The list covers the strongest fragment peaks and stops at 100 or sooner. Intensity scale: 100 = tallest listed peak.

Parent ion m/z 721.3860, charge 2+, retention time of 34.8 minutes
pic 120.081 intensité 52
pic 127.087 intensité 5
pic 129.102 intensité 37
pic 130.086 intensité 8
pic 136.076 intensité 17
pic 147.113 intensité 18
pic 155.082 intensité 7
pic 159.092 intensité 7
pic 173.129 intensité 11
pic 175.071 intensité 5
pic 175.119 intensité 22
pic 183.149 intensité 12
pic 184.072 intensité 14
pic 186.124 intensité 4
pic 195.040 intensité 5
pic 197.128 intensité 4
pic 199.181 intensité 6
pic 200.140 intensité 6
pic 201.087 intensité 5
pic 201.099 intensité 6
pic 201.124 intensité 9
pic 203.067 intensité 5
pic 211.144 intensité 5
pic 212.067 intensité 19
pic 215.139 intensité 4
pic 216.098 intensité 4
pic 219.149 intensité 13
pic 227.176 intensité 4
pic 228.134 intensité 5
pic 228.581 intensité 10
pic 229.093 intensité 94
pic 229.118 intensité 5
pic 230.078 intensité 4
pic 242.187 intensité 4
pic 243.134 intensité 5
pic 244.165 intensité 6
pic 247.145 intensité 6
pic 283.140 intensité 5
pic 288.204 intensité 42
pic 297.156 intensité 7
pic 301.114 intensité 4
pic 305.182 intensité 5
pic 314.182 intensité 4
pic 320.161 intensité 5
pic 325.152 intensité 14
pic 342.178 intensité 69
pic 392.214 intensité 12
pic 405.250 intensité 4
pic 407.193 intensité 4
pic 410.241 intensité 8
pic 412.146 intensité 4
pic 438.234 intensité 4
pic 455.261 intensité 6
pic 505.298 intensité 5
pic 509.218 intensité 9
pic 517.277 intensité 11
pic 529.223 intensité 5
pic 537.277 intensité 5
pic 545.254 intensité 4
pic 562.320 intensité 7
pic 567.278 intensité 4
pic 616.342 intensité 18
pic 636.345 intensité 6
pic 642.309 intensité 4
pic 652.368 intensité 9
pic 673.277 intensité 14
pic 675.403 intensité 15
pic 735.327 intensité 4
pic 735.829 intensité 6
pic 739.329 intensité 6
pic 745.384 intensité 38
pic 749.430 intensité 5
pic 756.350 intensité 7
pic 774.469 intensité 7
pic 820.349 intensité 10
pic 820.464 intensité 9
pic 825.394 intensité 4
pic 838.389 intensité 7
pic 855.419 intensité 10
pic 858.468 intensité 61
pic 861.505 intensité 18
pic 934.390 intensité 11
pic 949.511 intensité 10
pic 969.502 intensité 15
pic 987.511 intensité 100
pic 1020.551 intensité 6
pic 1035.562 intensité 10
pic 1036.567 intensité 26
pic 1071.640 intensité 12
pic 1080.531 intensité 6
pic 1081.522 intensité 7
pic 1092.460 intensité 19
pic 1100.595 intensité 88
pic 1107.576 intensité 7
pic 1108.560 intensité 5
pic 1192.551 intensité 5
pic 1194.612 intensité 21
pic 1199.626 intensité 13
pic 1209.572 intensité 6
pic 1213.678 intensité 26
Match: NNLLEIEVNDLR, firm, 99%
Modifications: none | Molecular formula: C61H104N18O22 | Matched intensity: 51% | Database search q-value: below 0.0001 | Species: Homo sapiens | Observed mass: 1440.757 Da | Residues whose order the peaks leave open: N9-D10
Peaks accounted for: 175.119: y1; 199.181: internal LL-CO; 200.140: internal NL-CO; 201.099: a2; 201.124: internal EV-CO; 212.067: b2-NH3; 215.139: internal LE-CO; 227.176: internal LL; 228.134: internal NL; 229.093: b2; 229.118: internal EV; 230.078: internal ND; 243.134: internal LE; 288.204: y2; 314.182: a3; 325.152: b3-NH3; 342.178: b3; 438.234: b4-NH3; 455.261: b4; 517.277: y4; 567.278: b5-NH3; 616.342: y5; 745.384: y6; 858.468: y7; 969.502: y8-H2O; 987.511: y8; 1100.595: y9; 1213.678: y10

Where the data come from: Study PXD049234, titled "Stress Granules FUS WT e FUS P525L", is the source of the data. Origin (species): Homo sapiens. Sample details: material: stress granule immunoprecipitate; genotype: FUS P525L; treatment: anti-GFP pull-down (GFP-G3BP1); stress: sodium arsenite 0.5 mM. Peptides were produced with trypsin as the protease. Instrument used: Orbitrap Exploris 480. Fragmentation used: HCD.